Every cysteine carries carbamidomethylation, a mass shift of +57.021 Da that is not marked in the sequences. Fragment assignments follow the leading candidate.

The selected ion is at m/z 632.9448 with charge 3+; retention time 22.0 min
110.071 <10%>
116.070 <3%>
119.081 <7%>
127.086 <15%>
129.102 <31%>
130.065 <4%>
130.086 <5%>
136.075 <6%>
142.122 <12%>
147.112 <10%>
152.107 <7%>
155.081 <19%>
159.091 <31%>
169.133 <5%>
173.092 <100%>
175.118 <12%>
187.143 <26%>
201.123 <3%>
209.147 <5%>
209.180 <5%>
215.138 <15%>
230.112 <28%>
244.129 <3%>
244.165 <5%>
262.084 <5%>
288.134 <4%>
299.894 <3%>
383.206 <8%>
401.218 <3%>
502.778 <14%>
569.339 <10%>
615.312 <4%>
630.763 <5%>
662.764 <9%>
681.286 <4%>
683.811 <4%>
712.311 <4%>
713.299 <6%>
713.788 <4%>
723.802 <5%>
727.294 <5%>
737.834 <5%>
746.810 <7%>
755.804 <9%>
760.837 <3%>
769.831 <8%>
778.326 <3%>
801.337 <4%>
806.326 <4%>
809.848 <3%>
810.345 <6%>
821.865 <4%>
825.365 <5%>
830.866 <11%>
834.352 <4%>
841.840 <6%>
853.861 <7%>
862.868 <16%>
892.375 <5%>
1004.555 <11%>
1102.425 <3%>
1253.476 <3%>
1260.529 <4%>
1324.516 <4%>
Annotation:
immonium H: 110.071
y(2)-H2O: 155.081
immonium W: 159.091
y(2): 173.092
a(2): 187.143
b(2): 215.138
y(3): 230.112
int. TW: 288.134
b(3)-H2O: 383.206
b(3): 401.218
y(13)-CH4SO 2+: 681.286
b(11) 2+: 683.811
b(12) 2+: 712.311
y(13) 2+: 713.299
b(13)-H2O 2+: 760.837
b(13) 2+: 769.831
y(15)-CH4SO 2+: 809.848
y(15)-CH4SO 2+ isotope: 810.345
b(14)-H2O 2+: 825.365
b(14) 2+: 834.352
y(15) 2+: 841.840
b(15)-H2O 2+: 853.861
b(15) 2+: 862.868
y(16) 2+: 892.375
Peptide: LTWASHEKM(ox)HEGDEGPG (confident)
Monoisotopic mass: 1895.8108 Da; Precursor mass error: +0.9 ppm; Organism: Homo sapiens; Observed mass: 1895.813 Da; Cleavage: one end was not made by the enzyme; Residues the ladder does not order: S5-E11, P16-G17

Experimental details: The sample analysed here came from Homo sapiens. Digest: trypsin. The instrument was Q Exactive HF.